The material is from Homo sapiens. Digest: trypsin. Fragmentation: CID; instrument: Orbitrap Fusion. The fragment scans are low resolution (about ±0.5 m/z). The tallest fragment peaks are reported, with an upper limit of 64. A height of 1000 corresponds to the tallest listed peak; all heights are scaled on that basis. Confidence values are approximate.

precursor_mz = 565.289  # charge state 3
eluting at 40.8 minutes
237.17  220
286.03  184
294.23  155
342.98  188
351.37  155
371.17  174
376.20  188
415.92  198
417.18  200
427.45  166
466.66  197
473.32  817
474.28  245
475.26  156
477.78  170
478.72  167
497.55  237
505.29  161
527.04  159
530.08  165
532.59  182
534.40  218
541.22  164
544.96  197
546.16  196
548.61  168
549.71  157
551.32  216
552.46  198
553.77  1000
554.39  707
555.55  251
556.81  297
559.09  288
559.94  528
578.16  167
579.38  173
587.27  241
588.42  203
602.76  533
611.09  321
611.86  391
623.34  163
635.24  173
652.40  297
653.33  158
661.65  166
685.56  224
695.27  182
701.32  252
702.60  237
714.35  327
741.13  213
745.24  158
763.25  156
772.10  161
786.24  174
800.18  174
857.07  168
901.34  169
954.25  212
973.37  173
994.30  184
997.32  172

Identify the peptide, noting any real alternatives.
1. EHDPVGQMVNNPK[+229.1629]: secure

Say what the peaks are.
y1 376.20, y2 473.32, y2 iso1 474.28, b10++ 554.39, b5 578.16, y3 587.27, b11++ 611.09, b6 635.24, y4 701.32, y11++ 714.35, b7 763.25